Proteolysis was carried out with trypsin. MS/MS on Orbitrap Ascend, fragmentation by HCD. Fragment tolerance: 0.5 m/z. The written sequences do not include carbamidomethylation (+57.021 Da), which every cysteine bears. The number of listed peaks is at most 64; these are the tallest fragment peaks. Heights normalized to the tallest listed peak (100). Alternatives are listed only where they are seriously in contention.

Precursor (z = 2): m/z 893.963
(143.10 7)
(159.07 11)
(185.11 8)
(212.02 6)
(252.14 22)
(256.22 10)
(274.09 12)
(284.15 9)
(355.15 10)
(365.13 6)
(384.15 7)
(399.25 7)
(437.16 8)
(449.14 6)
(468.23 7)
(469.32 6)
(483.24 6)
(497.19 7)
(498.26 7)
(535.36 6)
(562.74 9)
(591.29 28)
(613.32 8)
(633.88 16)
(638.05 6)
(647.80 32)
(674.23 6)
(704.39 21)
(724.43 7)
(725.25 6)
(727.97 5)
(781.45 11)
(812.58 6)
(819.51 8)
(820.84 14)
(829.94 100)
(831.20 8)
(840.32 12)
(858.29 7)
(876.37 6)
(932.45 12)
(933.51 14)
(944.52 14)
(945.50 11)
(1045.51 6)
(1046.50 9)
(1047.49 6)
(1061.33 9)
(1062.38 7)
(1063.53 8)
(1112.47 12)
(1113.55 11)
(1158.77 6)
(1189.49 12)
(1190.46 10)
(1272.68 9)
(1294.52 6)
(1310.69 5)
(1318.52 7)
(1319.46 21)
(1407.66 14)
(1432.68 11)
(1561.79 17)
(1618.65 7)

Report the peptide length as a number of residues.
Peptide length = 17 residues.

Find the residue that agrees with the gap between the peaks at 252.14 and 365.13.
The peaks are 112.99 apart, matching leucine or isoleucine (L/I) with residue mass 113.08.

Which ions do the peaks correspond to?
252.14: y2 | 365.13: y3 | 497.19: b6 | 535.36: y5 | 724.43: b8 | 781.45: y14(2+) | 819.51: y7 | 829.94: y15(2+) | 1045.51: y9-H2O | 1046.50: y9-NH3 | 1047.49: y9-NH3 M+1 | 1063.53: y9 | 1158.77: y10-H2O | 1272.68: y11-H2O | 1561.79: y14

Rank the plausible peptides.
1. GAPPSSNIEDFHGLLPK[Label:13C(6)15N(2)] (confident)

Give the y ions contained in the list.
y2, y3, y5, y7, y9, y14 and y15.

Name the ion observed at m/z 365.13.
m/z: 365.13 | Ion: y3 | Description: the last 3 residues (LPK), charge 1+

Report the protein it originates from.
Matrin-3 (MATR3, P43243), residues 271 to 287.

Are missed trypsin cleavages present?
None present.